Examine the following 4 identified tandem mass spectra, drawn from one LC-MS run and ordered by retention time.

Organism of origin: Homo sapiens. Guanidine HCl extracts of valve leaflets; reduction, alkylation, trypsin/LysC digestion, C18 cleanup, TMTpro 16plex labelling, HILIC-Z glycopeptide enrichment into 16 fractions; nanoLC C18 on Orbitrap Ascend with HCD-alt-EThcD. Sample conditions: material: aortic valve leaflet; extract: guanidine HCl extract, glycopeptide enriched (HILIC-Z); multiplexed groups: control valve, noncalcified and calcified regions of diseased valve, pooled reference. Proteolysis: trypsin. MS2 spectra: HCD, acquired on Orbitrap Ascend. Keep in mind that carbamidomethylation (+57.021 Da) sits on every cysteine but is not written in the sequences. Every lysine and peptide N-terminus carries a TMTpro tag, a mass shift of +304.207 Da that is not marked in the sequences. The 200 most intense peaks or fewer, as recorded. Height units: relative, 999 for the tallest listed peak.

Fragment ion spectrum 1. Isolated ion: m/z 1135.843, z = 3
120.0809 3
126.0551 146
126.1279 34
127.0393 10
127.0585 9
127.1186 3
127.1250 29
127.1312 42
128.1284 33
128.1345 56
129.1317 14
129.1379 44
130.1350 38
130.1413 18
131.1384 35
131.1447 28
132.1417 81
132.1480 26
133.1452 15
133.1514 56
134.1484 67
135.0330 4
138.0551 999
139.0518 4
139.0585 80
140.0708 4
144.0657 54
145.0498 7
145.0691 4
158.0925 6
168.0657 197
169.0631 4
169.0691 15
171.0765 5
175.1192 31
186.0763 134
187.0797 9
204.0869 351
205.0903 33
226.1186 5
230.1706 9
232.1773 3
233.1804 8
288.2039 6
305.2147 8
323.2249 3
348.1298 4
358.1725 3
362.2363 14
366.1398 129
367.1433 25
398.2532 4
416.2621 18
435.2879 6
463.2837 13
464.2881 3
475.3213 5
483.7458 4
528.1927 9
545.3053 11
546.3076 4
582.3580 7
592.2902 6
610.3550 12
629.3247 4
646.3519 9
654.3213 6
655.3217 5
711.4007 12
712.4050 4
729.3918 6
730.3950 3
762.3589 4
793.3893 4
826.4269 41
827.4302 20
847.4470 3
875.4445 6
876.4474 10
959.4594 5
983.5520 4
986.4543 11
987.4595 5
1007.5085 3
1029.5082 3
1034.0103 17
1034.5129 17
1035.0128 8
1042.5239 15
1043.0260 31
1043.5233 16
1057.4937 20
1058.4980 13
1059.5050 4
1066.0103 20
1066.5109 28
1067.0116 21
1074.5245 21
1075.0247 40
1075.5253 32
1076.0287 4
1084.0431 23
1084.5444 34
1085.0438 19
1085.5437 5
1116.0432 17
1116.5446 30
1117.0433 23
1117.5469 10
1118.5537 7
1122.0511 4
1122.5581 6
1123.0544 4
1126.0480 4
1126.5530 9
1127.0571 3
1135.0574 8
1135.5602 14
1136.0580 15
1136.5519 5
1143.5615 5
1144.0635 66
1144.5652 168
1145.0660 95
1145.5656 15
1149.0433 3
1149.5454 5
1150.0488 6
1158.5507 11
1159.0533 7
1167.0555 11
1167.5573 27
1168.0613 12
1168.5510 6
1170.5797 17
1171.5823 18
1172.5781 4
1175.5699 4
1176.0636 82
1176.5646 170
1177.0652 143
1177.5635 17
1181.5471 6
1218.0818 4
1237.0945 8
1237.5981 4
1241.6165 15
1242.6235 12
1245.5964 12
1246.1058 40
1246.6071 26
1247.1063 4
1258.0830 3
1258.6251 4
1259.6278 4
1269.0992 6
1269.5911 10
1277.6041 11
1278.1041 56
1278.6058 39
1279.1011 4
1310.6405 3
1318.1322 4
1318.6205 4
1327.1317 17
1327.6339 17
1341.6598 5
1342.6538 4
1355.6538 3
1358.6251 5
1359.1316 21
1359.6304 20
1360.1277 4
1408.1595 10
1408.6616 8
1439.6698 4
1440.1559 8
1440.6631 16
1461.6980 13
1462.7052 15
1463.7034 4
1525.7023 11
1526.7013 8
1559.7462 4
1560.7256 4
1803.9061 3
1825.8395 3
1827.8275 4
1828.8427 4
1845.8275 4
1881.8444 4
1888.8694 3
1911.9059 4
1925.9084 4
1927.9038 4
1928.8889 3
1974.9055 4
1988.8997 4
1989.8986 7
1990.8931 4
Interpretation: GTFTDCALANM(ox)TEQIR with an N-glycan of about 1257 Da, composition not settled (confidence 90%)
Marked peaks: 175.1192 y1, 416.2621 y3, 545.3053 y4, 362.2363 b1, 463.2837 b2, 610.3550 b3, 711.4007 b4, 826.4269 b5, 986.4543 b6, 1057.4937 b7, 1170.5797 b8, 1241.6165 b9, 398.2532 y3-H2O, 729.3918 y6-CH4SO, 1074.5245 y9-NH3, 1258.6251 y11-CH4SO, 138.0551 ox HexNAc fragment, 144.0657 ox HexNAc fragment, 168.0657 ox HexNAc-2H2O, 186.0763 ox HexNAc-H2O, 204.0869 ox HexNAc, 366.1398 ox HexHexNAc, 1176.0636 Y1²⁺, 1277.6041 Y2²⁺, 305.2147 whole tag, 126.1279 reporter ion, 127.1186 reporter ion, 127.1250 reporter ion, 127.1312 reporter ion, 128.1284 reporter ion, 128.1345 reporter ion, 129.1317 reporter ion, 129.1379 reporter ion, 130.1350 reporter ion, 130.1413 reporter ion, 131.1384 reporter ion, 131.1447 reporter ion, 132.1417 reporter ion, 132.1480 reporter ion, 133.1452 reporter ion, 133.1514 reporter ion, 134.1484 reporter ion, 139.0585 ox HexNAc fragment+i, 145.0691 ox HexNAc fragment+i, 169.0691 ox HexNAc-2H2O+i, 187.0797 ox HexNAc-H2O+i, 205.0903 ox HexNAc+i, 367.1433 ox HexHexNAc+i, 464.2881 b2+i, 546.3076 y4+i, 712.4050 b4+i, 730.3950 y6-CH4SO+i, 827.4302 b5+i, 987.4595 b6+i, 1058.4980 b7+i, 1059.5050 b7+2i, 1171.5823 b8+i, 1172.5781 b8+2i, 1176.5646 Y1²⁺+i, 1177.0652 Y1²⁺+2i, 1177.5635 Y1²⁺+3i, 1242.6235 b9+i, 1259.6278 y11-CH4SO+i

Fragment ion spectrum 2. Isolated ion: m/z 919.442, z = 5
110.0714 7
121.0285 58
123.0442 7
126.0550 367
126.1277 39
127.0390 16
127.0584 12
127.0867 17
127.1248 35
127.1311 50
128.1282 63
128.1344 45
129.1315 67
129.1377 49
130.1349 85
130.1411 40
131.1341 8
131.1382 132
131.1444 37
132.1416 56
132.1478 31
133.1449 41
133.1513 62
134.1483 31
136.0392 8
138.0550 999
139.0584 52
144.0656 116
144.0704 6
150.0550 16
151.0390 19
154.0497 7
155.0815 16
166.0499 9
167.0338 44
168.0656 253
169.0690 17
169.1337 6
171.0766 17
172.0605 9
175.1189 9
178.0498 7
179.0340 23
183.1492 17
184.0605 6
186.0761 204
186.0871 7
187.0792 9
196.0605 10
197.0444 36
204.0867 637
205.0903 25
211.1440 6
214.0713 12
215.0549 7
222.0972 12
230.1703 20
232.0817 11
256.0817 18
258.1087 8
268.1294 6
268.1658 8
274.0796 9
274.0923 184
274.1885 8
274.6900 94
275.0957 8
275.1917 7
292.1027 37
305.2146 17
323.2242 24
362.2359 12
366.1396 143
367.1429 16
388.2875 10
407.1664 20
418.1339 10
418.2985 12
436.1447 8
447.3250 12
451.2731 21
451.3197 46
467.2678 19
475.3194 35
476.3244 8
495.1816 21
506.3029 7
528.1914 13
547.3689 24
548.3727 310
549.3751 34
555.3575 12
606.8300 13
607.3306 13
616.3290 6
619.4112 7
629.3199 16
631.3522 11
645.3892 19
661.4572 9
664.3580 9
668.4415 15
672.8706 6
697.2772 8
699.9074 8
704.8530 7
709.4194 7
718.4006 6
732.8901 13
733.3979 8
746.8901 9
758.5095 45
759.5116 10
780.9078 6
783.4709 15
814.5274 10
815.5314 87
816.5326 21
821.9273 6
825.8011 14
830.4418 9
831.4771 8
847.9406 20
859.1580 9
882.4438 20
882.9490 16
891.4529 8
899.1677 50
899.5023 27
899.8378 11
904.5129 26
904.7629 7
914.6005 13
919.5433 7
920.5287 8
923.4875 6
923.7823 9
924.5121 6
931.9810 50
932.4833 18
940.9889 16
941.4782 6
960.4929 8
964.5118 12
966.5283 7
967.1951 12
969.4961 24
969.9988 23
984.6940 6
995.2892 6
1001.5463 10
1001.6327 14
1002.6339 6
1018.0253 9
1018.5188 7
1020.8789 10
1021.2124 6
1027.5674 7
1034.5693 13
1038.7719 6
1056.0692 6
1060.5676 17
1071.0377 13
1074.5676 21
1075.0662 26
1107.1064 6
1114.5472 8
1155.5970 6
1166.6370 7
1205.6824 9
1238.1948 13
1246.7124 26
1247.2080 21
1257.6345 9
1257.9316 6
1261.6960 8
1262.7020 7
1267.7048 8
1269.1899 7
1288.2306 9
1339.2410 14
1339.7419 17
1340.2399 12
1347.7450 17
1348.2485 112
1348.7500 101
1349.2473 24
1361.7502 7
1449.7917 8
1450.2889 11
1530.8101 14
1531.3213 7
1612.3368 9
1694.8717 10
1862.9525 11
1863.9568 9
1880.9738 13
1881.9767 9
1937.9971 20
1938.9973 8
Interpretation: LHINHNNLTESVGPLPK plus an N-glycan near 2102 Da; its composition is open (confidence 90%)
Marked peaks: 451.3197 y1, 548.3727 y2, 274.6900 y2²⁺, 758.5095 y4, 815.5314 y5, 914.6005 y6, 1001.6327 y7, 418.2985 b1, 555.3575 b2, 668.4415 b3, 451.2731 b5-H2O²⁺, 138.0550 ox HexNAc fragment, 144.0656 ox HexNAc fragment, 168.0656 ox HexNAc-2H2O, 186.0761 ox HexNAc-H2O, 204.0867 ox HexNAc, 366.1396 ox HexHexNAc, 528.1914 ox Hex2HexNAc, 1074.5676 Y4³⁺, 1347.7450 Y1²⁺, 127.0867 internal GP-CO, 155.0815 internal GP, 183.1492 internal PL-CO, 211.1440 internal PL, 268.1658 internal GPL, 305.2146 whole tag, 126.1277 reporter ion, 127.1248 reporter ion, 127.1311 reporter ion, 128.1282 reporter ion, 128.1344 reporter ion, 129.1315 reporter ion, 129.1377 reporter ion, 130.1349 reporter ion, 130.1411 reporter ion, 131.1341 reporter ion, 131.1382 reporter ion, 131.1444 reporter ion, 132.1416 reporter ion, 132.1478 reporter ion, 133.1449 reporter ion, 133.1513 reporter ion, 134.1483 reporter ion, 139.0584 ox HexNAc fragment+i, 169.0690 ox HexNAc-2H2O+i, 187.0792 ox HexNAc-H2O+i, 205.0903 ox HexNAc+i, 275.1917 y2²⁺+i, 367.1429 ox HexHexNAc+i, 549.3751 y2+i, 759.5116 y4+i, 816.5326 y5+i, 1002.6339 y7+i

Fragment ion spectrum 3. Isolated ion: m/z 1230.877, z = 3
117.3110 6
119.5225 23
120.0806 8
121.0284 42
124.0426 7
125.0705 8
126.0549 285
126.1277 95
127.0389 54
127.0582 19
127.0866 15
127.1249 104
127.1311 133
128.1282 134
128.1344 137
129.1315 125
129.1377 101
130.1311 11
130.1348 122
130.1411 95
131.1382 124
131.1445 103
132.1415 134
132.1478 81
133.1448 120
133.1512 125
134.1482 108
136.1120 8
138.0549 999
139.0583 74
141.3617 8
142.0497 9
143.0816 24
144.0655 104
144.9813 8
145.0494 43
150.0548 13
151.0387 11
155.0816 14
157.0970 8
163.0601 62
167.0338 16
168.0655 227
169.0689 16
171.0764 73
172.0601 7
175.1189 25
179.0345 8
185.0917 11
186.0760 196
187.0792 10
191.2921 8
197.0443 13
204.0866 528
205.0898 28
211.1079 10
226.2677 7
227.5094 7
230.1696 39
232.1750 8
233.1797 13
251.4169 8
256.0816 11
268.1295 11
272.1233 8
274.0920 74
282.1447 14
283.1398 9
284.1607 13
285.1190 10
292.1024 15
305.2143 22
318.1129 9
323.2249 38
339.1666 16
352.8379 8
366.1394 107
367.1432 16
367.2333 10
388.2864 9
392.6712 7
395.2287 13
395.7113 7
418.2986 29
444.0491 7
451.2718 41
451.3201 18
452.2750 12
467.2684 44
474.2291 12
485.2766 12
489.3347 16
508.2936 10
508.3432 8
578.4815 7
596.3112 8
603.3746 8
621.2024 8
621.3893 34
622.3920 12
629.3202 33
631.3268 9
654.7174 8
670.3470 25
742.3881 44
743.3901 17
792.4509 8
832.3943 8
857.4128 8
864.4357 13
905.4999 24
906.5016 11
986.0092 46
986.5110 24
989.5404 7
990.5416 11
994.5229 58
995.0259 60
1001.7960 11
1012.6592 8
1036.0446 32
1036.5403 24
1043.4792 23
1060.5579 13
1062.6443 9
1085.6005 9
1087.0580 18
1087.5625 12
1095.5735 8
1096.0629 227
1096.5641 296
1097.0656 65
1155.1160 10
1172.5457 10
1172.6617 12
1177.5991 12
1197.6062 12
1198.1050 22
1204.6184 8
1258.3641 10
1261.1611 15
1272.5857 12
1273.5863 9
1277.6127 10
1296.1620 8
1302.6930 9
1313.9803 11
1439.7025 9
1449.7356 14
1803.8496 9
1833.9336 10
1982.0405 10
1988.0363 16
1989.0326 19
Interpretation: LANLTQGEDQYYLR plus an N-glycan near 1703 Da; its composition is open (confidence 90%)
Marked peaks: 175.1189 y1, 742.3881 y5, 1043.4792 y8, 1272.5857 y10, 418.2986 b1, 489.3347 b2, 138.0549 ox HexNAc fragment, 144.0655 ox HexNAc fragment, 168.0655 ox HexNAc-2H2O, 186.0760 ox HexNAc-H2O, 204.0866 ox HexNAc, 366.1394 ox HexHexNAc, 994.5229 Y0²⁺, 1096.0629 Y1²⁺, 1197.6062 Y2²⁺, 1988.0363 Y0, 305.2143 whole tag, 126.1277 reporter ion, 127.1249 reporter ion, 127.1311 reporter ion, 128.1282 reporter ion, 128.1344 reporter ion, 129.1315 reporter ion, 129.1377 reporter ion, 130.1311 reporter ion, 130.1348 reporter ion, 130.1411 reporter ion, 131.1382 reporter ion, 131.1445 reporter ion, 132.1415 reporter ion, 132.1478 reporter ion, 133.1448 reporter ion, 133.1512 reporter ion, 134.1482 reporter ion, 139.0583 ox HexNAc fragment+i, 169.0689 ox HexNAc-2H2O+i, 187.0792 ox HexNAc-H2O+i, 205.0898 ox HexNAc+i, 367.1432 ox HexHexNAc+i, 743.3901 y5+i, 995.0259 Y0²⁺+i, 1096.5641 Y1²⁺+i, 1097.0656 Y1²⁺+2i, 1198.1050 Y2²⁺+i, 1273.5863 y10+i, 1989.0326 Y0+i

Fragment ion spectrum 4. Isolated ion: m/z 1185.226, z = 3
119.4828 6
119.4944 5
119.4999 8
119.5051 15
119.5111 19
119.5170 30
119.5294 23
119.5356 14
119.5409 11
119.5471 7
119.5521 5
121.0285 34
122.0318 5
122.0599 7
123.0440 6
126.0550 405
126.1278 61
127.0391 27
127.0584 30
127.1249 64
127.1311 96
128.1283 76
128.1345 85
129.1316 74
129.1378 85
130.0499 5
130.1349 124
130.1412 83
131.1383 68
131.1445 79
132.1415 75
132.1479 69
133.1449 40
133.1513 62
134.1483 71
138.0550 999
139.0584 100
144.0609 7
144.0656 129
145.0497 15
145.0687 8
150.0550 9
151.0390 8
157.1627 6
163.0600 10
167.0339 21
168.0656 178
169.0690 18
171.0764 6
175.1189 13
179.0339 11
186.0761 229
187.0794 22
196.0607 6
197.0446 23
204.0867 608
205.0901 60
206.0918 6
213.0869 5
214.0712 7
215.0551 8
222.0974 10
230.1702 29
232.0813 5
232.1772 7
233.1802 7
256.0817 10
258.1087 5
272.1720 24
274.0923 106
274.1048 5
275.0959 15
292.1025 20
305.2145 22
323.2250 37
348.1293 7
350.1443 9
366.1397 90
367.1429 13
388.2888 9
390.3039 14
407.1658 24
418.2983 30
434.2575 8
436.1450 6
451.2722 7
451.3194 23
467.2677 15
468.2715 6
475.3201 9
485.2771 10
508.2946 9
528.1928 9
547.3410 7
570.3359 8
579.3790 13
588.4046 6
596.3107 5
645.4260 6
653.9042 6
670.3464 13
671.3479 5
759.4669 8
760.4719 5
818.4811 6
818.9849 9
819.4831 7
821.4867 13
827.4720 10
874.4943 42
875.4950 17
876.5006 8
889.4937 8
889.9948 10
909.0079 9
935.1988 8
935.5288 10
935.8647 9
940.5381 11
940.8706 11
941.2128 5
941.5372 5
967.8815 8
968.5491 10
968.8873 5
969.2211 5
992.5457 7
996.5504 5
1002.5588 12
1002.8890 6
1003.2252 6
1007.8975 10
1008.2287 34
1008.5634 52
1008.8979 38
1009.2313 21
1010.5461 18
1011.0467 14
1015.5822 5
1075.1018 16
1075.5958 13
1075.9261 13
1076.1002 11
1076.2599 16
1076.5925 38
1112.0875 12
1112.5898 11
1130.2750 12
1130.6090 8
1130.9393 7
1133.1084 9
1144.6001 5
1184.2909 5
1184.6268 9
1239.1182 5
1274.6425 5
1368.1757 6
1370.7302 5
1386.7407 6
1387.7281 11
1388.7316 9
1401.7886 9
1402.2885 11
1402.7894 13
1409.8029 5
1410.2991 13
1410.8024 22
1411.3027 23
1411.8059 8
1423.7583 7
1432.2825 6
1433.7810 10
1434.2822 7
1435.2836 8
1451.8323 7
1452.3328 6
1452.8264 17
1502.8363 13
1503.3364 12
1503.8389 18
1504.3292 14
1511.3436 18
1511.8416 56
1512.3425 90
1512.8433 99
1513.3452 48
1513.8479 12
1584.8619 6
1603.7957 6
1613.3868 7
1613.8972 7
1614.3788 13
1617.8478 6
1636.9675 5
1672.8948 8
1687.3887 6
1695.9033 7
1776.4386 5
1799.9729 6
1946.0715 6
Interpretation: ITDIENGSLANIPR carrying about 1737 Da of N-glycan of unsettled composition (confidence 90%)
Marked peaks: 175.1189 y1, 272.1720 y2, 827.4720 y8, 418.2983 b1, 390.3039 a1, 138.0550 ox HexNAc fragment, 144.0656 ox HexNAc fragment, 168.0656 ox HexNAc-2H2O, 186.0761 ox HexNAc-H2O, 204.0867 ox HexNAc, 366.1397 ox HexHexNAc, 1010.5461 Y1²⁺, 1112.0875 Y2²⁺, 305.2145 whole tag, 126.1278 reporter ion, 127.1249 reporter ion, 127.1311 reporter ion, 128.1283 reporter ion, 128.1345 reporter ion, 129.1316 reporter ion, 129.1378 reporter ion, 130.1349 reporter ion, 130.1412 reporter ion, 131.1383 reporter ion, 131.1445 reporter ion, 132.1415 reporter ion, 132.1479 reporter ion, 133.1449 reporter ion, 133.1513 reporter ion, 134.1483 reporter ion, 139.0584 ox HexNAc fragment+i, 145.0687 ox HexNAc fragment+i, 169.0690 ox HexNAc-2H2O+i, 187.0794 ox HexNAc-H2O+i, 205.0901 ox HexNAc+i, 206.0918 ox HexNAc+2i, 367.1429 ox HexHexNAc+i, 1011.0467 Y1²⁺+i, 1112.5898 Y2²⁺+i